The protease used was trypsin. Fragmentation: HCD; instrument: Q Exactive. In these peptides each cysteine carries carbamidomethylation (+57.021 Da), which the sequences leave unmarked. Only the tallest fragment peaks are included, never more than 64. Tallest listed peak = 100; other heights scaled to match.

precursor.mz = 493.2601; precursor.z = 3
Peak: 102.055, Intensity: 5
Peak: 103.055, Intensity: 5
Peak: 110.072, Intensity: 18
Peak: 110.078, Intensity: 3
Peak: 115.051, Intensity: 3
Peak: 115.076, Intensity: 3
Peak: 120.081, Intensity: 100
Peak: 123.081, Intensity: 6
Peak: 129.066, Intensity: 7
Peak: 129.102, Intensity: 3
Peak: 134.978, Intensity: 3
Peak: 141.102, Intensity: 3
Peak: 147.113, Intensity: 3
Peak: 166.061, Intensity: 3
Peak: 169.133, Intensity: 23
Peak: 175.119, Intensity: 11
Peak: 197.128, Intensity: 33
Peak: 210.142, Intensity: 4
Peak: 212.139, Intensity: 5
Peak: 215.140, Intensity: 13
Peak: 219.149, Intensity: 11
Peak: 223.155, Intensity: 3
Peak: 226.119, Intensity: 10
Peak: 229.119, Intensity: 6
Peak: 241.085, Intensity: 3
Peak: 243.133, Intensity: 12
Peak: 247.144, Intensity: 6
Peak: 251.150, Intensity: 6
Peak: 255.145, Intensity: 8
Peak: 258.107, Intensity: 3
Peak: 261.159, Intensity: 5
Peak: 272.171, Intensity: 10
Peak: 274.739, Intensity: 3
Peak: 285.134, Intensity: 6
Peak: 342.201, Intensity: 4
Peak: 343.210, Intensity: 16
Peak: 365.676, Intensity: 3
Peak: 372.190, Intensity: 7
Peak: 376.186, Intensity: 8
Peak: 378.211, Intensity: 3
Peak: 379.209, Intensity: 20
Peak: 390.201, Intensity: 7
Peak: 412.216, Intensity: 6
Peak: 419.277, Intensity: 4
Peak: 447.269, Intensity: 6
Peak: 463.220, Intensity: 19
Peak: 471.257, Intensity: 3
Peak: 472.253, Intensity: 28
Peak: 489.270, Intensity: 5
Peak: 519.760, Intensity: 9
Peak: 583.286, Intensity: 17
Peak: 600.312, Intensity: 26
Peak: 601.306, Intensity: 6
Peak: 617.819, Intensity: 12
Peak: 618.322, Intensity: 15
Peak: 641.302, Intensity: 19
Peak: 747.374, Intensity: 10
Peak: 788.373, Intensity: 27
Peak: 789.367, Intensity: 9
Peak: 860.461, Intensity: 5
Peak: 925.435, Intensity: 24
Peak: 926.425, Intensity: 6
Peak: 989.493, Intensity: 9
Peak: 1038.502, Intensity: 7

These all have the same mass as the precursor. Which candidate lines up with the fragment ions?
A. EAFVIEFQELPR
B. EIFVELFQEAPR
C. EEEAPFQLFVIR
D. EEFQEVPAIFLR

B. Matching b and y ions: 2 for A, 12 for B, 1 for C and 1 for D.

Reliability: 0.99
Identified fragments: a1 = 102.06; imm(F) = 120.08; y1 = 175.12; a2 = 215.14; int FV-CO = 219.15; int VE = 229.12; b2 = 243.13; int FV = 247.14; y2-NH3 = 255.15; int QE = 258.11; int IF = 261.16; y2 = 272.17; int VEL = 342.20; y3 = 343.21; y6-NH3^2+ = 365.68; b3-H2O = 372.19; int FVE = 376.19; b3 = 390.20; b4-H2O = 471.26; y4 = 472.25; b4 = 489.27; y5-NH3 = 583.29; y5 = 600.31; b5 = 618.32; y6 = 747.37; y7 = 860.46; y8 = 989.49